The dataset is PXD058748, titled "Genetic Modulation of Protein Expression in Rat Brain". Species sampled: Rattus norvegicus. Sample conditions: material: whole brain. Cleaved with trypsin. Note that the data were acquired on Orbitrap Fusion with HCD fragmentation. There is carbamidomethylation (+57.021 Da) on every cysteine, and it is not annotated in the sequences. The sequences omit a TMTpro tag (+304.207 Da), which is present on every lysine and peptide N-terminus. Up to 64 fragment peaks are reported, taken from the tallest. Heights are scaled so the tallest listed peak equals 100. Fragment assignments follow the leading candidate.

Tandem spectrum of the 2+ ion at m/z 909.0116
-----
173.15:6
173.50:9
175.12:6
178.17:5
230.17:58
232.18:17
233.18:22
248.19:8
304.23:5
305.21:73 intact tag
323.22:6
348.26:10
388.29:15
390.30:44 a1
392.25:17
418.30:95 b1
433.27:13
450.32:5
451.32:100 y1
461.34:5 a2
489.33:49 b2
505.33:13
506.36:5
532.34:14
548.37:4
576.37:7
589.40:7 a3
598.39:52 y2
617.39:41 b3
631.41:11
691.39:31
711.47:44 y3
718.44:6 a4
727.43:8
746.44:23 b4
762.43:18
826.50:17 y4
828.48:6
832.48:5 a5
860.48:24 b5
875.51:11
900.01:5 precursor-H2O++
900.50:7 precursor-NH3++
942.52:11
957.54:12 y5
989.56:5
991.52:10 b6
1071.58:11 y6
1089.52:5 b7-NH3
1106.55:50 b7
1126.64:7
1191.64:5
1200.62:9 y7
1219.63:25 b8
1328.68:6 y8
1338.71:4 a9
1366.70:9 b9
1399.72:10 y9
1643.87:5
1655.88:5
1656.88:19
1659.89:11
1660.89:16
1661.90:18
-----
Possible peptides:
#1 LAQENMDLFK	secure
Calculated mass: 1816.0050 Da
Precursor error: +2.0 ppm
Bonds covered: 9 of 9
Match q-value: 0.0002
Source protein: Catenin alpha-1 (Ctnna1, Q5U302)
Organism: Rattus norvegicus